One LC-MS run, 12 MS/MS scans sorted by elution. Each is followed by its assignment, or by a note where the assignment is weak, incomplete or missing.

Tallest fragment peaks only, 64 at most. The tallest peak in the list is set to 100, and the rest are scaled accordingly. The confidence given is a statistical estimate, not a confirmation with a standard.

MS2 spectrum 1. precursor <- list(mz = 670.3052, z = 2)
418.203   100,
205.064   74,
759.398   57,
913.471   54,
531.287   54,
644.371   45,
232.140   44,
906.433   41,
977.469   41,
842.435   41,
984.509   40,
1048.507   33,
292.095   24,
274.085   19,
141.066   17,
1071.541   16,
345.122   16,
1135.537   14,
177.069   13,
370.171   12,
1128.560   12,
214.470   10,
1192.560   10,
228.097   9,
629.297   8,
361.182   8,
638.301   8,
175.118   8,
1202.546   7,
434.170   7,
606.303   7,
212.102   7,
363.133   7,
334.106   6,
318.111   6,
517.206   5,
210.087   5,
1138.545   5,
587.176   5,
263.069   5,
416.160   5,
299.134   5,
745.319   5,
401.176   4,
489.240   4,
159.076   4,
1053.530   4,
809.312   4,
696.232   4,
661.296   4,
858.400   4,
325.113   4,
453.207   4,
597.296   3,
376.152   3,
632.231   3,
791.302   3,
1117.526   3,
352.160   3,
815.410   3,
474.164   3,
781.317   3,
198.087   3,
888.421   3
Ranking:
1) M[Dioxidation]GAAAM[Oxidation]DLIGEGR [0.85]
Formula: C52H90N16O21S2
Theoretical neutral mass: 1338.5908 Da
Explained intensity: 72%
Ions assigned: 175.118 [y1], 232.140 [y2], 263.069 [int(M[Oxidation]D)], 274.085 [b3-H2O], 292.095 [b3], 334.106 [int(AM[Oxidation]D)], 345.122 [b4-H2O], 361.182 [y3], 363.133 [b4], 376.152 [int(M[Oxidation]DL)], 401.176 [y4-NH3], 416.160 [b5-H2O], 418.203 [y4], 434.170 [b5], 489.240 [y9++], 517.206 [b6-CH4SO], 531.287 [y5], 632.231 [b7-CH4SO], 638.301 [p-CH4SO++], 644.371 [y6], 661.296 [p-H2O++], 696.232 [b7], 745.319 [b8-CH4SO], 759.398 [y7], 781.317 [a8], 791.302 [b8-H2O], 809.312 [b8], 842.435 [y8-CH4SO], 858.400 [b9-CH4SO], 888.421 [y8-H2O], 906.433 [y8], 913.471 [y9-CH4SO], 977.469 [y9], 984.509 [y10-CH4SO], 1048.507 [y10]

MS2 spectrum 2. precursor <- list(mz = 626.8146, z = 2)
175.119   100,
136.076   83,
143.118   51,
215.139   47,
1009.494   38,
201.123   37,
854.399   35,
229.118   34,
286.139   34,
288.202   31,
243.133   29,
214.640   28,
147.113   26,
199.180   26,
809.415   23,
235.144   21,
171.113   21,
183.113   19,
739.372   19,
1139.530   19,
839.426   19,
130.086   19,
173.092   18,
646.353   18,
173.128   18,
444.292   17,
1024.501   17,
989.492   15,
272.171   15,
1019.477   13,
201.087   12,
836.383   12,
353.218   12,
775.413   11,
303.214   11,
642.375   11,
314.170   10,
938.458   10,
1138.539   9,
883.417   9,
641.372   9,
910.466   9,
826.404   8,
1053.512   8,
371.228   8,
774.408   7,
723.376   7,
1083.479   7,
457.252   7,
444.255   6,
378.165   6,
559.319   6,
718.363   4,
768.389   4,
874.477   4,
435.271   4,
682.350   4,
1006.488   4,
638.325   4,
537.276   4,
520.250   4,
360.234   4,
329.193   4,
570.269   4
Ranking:
1) IEAEYSDGVLR picked at isotope +1 [0.99]
Formula: C54H86N14O20
Theoretical neutral mass: 1250.6143 Da
Explained intensity: 37%
Ions assigned: 136.076 [imm. Y], 175.119 [y1], 215.139 [a2], 243.133 [b2], 288.202 [y2], 314.170 [b3], 444.292 [y4], 559.319 [y5], 646.353 [y6], 809.415 [y7], 938.458 [y8], 1009.494 [y9], 1138.539 [y10]

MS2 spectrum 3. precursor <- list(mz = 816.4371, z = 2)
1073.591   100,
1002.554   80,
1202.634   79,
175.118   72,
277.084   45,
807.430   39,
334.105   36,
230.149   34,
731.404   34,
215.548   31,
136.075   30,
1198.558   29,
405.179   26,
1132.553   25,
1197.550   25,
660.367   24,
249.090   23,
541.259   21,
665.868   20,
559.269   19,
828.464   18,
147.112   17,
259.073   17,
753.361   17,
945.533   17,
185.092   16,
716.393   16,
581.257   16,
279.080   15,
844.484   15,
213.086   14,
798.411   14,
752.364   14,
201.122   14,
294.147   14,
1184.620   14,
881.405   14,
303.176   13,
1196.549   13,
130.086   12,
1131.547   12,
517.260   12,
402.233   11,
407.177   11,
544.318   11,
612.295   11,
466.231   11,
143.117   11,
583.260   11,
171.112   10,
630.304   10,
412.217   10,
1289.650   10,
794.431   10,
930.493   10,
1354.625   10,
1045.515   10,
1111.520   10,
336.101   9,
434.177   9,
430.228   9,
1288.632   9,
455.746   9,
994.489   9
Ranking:
1) Q[Deamidated]ATKEAGTIAGLTVDR [0.99]
Formula: C68H118N20O26
Theoretical neutral mass: 1630.8526 Da
Explained intensity: 50%
Ions assigned: 143.117 [int(GL-CO)], 171.112 [int(GL)], 175.118 [y1], 201.122 [int(TV)], 230.149 [int(TK)], 402.233 [a4], 412.217 [b4-H2O], 430.228 [b4], 541.259 [b5-H2O], 559.269 [b5], 612.295 [b6-H2O], 630.304 [b6], 660.367 [y6], 665.868 [y13++], 716.393 [y14++], 731.404 [y7], 807.430 [p-H2O++], 844.484 [y8], 945.533 [y9], 1002.554 [y10], 1073.591 [y11], 1184.620 [y12-H2O], 1202.634 [y12]

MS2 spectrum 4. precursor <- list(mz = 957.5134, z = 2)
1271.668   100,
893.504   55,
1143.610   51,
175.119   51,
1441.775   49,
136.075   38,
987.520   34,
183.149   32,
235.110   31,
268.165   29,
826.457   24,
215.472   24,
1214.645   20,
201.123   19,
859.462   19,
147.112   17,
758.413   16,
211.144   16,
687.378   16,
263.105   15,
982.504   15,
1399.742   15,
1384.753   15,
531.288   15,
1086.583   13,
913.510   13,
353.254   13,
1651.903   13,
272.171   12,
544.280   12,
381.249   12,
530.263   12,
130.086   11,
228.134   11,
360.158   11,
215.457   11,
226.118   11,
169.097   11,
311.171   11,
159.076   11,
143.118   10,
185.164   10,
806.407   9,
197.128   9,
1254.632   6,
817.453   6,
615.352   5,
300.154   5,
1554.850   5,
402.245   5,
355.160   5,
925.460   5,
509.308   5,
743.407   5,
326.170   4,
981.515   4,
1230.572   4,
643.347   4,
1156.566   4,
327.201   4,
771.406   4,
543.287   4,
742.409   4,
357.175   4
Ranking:
1) M[Dioxidation]VPIGLGAGVQTAGVEINR [0.85]
Formula: C81H140N24O27S
Theoretical neutral mass: 1913.0040 Da
Explained intensity: 64%
Ions assigned: 175.119 [y1], 183.149 [int(PI-CO)], 197.128 [int(VP)], 211.144 [int(PI)], 228.134 [int(VQ)], 235.110 [a2], 263.105 [b2], 268.165 [int(PIG)], 357.175 [int(EIN)], 360.158 [b3], 381.249 [int(PIGL)], 402.245 [y3], 509.308 [int(PIGLGA)], 530.263 [b5], 531.288 [y4], 615.352 [a6], 643.347 [b6], 687.378 [y6], 743.407 [a8], 758.413 [y7], 771.406 [b8], 817.453 [y17-H2O++], 826.457 [y17++], 859.462 [y8], 987.520 [y9], 1086.583 [y10], 1143.610 [y11], 1214.645 [y12], 1254.632 [y13-NH3], 1271.668 [y13], 1384.753 [y14], 1441.775 [y15], 1554.850 [y16], 1651.903 [y17]

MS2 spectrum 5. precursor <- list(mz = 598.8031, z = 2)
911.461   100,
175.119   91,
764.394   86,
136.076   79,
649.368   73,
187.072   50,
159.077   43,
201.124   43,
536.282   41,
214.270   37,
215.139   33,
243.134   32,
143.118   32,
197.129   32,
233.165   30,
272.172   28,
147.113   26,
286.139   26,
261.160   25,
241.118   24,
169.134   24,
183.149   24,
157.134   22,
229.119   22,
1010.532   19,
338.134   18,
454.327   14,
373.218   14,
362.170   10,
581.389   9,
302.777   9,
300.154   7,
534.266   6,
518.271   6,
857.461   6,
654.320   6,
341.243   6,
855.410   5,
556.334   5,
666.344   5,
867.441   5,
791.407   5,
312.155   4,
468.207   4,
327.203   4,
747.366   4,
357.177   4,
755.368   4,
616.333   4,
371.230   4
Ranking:
1) DAVFDIYTPR [0.99]
Formula: C55H81N13O17
Theoretical neutral mass: 1195.5873 Da
Explained intensity: 61%
Ions assigned: 136.076 [imm. Y], 159.077 [a2], 175.119 [y1], 187.072 [b2], 201.124 [int(DI-CO)], 229.119 [int(DI)], 272.172 [y2], 286.139 [b3], 362.170 [int(VFD)], 373.218 [y3], 518.271 [y4-H2O], 536.282 [y4], 649.368 [y5], 747.366 [y6-NH3], 764.394 [y6], 911.461 [y7], 1010.532 [y8]

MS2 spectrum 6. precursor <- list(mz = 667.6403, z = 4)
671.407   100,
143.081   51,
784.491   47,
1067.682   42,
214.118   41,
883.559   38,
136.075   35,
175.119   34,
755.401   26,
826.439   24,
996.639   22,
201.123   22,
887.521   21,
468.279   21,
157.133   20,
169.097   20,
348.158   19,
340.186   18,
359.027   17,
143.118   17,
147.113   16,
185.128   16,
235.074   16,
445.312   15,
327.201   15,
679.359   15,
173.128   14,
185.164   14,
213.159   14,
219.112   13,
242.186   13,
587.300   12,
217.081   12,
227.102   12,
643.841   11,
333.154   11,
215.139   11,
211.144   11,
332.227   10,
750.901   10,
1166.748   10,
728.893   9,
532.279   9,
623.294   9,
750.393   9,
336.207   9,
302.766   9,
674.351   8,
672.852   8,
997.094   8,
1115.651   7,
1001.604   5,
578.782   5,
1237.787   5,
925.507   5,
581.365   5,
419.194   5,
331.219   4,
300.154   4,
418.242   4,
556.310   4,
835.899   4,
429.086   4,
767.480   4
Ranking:
1) AAALSM[Oxidation]IPTKTGAAQAVALVIPELKGK picked at isotope +2 [0.95]
Formula: C119H209N31O35S
Theoretical neutral mass: 2664.5248 Da
Explained intensity: 66%
Ions assigned: 143.081 [b2], 147.113 [y1], 157.133 [int(AL-CO)], 173.128 [int(LS-CO)], 185.128 [int(AL)], 185.164 [int(LV-CO)], 201.123 [int(LS)], 211.144 [int(IP)], 213.159 [int(LV)], 214.118 [b3], 227.102 [int(PE)], 235.074 [int(SM[Oxidation])], 242.186 [int(LK)], 327.201 [b4], 332.227 [y3], 336.207 [y6++], 340.186 [int(IPE)], 348.158 [int(LSM[Oxidation])], 419.194 [int(ALSM[Oxidation])], 445.312 [y4], 468.279 [int(PELK)], 556.310 [int(PTKTGA)], 671.407 [y6], 674.351 [b7], 750.393 [b16++], 750.901 [b16++ iso1], 784.491 [y7], 826.439 [b18-H2O++], 883.559 [y8], 996.639 [y9], 1067.682 [y10], 1166.748 [y11], 1237.787 [y12]

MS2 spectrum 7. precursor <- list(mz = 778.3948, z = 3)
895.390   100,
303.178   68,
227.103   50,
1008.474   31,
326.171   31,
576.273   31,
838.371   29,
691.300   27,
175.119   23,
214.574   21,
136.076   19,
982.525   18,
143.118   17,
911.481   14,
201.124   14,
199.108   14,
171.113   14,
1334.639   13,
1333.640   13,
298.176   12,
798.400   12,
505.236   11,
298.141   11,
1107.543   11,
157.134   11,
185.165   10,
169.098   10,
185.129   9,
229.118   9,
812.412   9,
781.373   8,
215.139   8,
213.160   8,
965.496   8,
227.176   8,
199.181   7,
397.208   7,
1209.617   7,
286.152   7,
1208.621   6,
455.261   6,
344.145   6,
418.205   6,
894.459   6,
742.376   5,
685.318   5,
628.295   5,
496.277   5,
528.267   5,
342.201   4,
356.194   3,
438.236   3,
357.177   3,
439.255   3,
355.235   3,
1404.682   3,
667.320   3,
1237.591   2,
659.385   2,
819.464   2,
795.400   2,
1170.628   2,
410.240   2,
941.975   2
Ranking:
1) AVANVNETIAPEIIGYDAADQR picked at isotope +3 [0.90]
Formula: C100H160N28O36
Theoretical neutral mass: 2329.1550 Da
Explained intensity: 56%
Ions assigned: 136.076 [imm. Y], 143.118 [a2], 157.134 [int(IA-CO)], 169.098 [int(AP)], 171.113 [b2], 175.119 [y1], 185.129 [int(IA)], 199.108 [int(PE-CO)], 199.181 [int(II-CO)], 215.139 [int(TI)], 227.103 [int(PE)], 227.176 [int(II)], 286.152 [y2-NH3], 298.141 [int(APE)], 303.178 [y2], 356.194 [b4], 418.205 [y3], 438.236 [b5-NH3], 455.261 [b5], 838.371 [y7], 895.390 [y8], 1008.474 [y9], 1209.617 [b12]

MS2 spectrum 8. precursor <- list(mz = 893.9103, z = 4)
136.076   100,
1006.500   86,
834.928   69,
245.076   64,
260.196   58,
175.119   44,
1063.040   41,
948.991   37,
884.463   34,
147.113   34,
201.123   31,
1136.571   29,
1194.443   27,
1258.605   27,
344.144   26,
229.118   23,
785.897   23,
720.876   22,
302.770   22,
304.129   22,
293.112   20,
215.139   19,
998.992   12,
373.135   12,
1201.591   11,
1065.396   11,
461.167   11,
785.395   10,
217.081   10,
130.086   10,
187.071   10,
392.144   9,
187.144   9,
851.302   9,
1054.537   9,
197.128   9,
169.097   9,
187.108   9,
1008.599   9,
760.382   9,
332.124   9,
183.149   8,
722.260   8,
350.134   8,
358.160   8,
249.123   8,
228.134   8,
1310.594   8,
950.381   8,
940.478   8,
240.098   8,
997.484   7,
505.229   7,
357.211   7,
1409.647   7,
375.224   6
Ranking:
1) EGYEQDEVDEFLDEVVEAM[Oxidation]RQLEAEN[Deamidated]VELK [0.50]
2) EGYEQDEVDEFLDEVVEAM[Oxidation]RQLEAENVELK picked at isotope +1 [0.25]
3) EGYEQDEVDEFLDEVVEAM[Oxidation]RQ[Deamidated]LEAENVELK [0.15]
A deamidated peptide is hard to tell from a heavier isotope of the unmodified one.
Ions assigned for the leading candidate: 130.086 [y1-NH3], 136.076 [imm. Y], 147.113 [y1], 187.071 [b2], 260.196 [y2], 332.124 [b3-H2O], 344.144 [int(DEV)], 350.134 [b3], 358.160 [int(LDE)], 373.135 [int(EQD)], 392.144 [int(DEF)], 461.167 [b4-H2O], 505.229 [int(DEFL)], 722.260 [b6], 785.395 [y7-H2O], 851.302 [b7], 950.381 [b8], 1065.396 [b9], 1194.443 [b10]

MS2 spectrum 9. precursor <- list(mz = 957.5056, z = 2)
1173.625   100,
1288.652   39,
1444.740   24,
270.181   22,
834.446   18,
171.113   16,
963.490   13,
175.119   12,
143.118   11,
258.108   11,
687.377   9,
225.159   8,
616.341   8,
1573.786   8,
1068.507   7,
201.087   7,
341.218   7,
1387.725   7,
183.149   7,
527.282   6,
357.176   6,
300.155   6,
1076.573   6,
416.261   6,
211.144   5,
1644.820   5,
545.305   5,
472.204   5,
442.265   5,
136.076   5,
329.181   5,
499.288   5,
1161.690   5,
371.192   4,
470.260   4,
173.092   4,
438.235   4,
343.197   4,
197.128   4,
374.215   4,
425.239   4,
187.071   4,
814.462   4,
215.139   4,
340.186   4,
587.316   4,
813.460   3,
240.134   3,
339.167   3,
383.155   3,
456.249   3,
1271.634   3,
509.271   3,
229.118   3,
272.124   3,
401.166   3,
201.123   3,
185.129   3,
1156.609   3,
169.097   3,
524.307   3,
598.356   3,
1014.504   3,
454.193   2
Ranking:
1) GLVAEGVN[Deamidated]PLEFAAEQLR [0.99]
Formula: C85H136N22O28
Theoretical neutral mass: 1912.9894 Da
Explained intensity: 81%
Ions assigned: 143.118 [a2], 171.113 [b2], 173.092 [int(AE-CO)], 175.119 [y1], 183.149 [int(PL-CO)], 187.071 [int(EG)], 201.087 [int(AE)], 211.144 [int(PL)], 258.108 [int(EQ)], 270.181 [b3], 272.124 [int(GVN[Deamidated])], 300.155 [int(VAE)], 340.186 [int(PLE)], 341.218 [b4], 357.176 [int(VAEG)], 371.192 [int(EQL)], 401.166 [int(EGVN[Deamidated])], 416.261 [y3], 425.239 [int(VN[Deamidated]PL)], 442.265 [a5], 470.260 [b5], 499.288 [a6], 509.271 [b6-H2O], 527.282 [b6], 545.305 [y4], 587.316 [y10++], 616.341 [y5], 687.377 [y6], 834.446 [y7], 963.490 [y8], 1076.573 [y9], 1156.609 [y10-NH3], 1173.625 [y10], 1271.634 [y11-NH3], 1288.652 [y11], 1387.725 [y12], 1444.740 [y13], 1573.786 [y14], 1644.820 [y15]

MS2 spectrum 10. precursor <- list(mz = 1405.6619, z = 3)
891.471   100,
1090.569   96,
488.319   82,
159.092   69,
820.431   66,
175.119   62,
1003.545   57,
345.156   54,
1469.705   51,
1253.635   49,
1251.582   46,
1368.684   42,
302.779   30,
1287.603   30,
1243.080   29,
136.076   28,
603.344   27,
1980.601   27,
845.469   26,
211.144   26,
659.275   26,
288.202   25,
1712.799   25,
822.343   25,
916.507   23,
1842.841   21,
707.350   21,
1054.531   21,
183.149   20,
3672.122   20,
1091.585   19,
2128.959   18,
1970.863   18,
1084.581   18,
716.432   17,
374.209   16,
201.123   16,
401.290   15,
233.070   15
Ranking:
1) TGWQADYPGKYNFIAPLYGTGAGSNDTDYSSAELDSLLR picked at isotope +1 [0.98]
Formula: C188H273N47O64
Theoretical neutral mass: 4212.9552 Da
Explained intensity: 75%
Ions assigned: 136.076 [imm. Y], 159.092 [imm. W], 175.119 [y1], 183.149 [int(PL-CO)], 201.123 [int(SL)], 211.144 [int(PL)], 288.202 [y2], 345.156 [b3], 374.209 [int(PLY)], 401.290 [y3], 488.319 [y4], 603.344 [y5], 659.275 [b6], 707.350 [int(PGKYNF)], 716.432 [y6], 822.343 [b7], 845.469 [y7], 916.507 [y8], 1003.545 [y9], 1090.569 [y10], 1243.080 [y24-NH3++], 1251.582 [y24++], 1253.635 [y11], 1368.684 [y12], 1469.705 [y13], 1712.799 [b15], 1842.841 [y17], 1970.863 [y19], 2128.959 [y21]

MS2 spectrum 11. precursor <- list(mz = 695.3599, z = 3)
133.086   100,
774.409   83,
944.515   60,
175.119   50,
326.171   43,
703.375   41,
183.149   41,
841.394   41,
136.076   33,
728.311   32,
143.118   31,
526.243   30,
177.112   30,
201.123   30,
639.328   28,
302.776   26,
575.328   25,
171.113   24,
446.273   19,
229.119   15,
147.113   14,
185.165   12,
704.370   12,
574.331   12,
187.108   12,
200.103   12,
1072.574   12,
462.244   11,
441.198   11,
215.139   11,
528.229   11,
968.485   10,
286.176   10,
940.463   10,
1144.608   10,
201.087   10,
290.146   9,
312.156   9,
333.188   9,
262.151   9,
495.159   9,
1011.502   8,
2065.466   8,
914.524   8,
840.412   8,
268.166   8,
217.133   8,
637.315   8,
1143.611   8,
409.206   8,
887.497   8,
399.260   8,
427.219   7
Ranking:
1) SPDLDAQ[Deamidated]LVAQGIAEQLASR picked at isotope +1 [0.90]
Formula: C88H147N25O33
Theoretical neutral mass: 2082.0593 Da
Explained intensity: 43%
Ions assigned: 175.119 [y1], 262.151 [y2], 326.171 [int(PDL)], 333.188 [y3], 441.198 [int(PDLD)], 446.273 [y4], 528.229 [b5], 574.331 [y5], 703.375 [y6], 728.311 [b7], 774.409 [y7], 841.394 [b8], 887.497 [y8], 940.463 [b9], 944.515 [y9], 1011.502 [b10], 1072.574 [y10], 1143.611 [y11], 1144.608 [y11 iso1]

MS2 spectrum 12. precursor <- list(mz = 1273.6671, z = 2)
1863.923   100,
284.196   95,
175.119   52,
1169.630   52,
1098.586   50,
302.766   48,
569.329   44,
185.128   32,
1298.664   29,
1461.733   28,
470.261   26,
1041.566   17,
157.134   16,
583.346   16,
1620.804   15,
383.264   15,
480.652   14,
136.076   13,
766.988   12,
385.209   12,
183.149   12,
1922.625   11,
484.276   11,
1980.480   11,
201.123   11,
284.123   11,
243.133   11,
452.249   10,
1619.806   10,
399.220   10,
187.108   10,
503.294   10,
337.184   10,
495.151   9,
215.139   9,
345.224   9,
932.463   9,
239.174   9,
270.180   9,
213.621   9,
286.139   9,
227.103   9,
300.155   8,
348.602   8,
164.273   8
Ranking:
1) ALVVADLPFGTYEAGPAQALESAVR picked at isotope +1 [0.99]
Formula: C115H181N29O36
Theoretical neutral mass: 2544.3224 Da
Explained intensity: 70%
Ions assigned: 136.076 [imm. Y], 157.134 [a2], 175.119 [y1], 185.128 [b2], 215.139 [int(LE-CO)], 243.133 [int(LE)], 270.180 [int(VVA)], 284.196 [b3], 286.139 [int(VAD)], 300.155 [int(ADL)], 345.224 [y3], 383.264 [b4], 385.209 [int(VVAD)], 399.220 [int(VADL)], 569.329 [b6], 932.463 [y18++], 1041.566 [y10], 1098.586 [y11], 1169.630 [y12], 1298.664 [y13], 1461.733 [y14], 1619.806 [y16], 1620.804 [y16 iso1], 1863.923 [y18]

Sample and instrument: Conditions of this sample: organism: Homo sapiens (ancient); material: dental calculus; extract: demineralized, SP3 protein extraction. Protein digestion was performed with trypsin. Instrument: Q Exactive.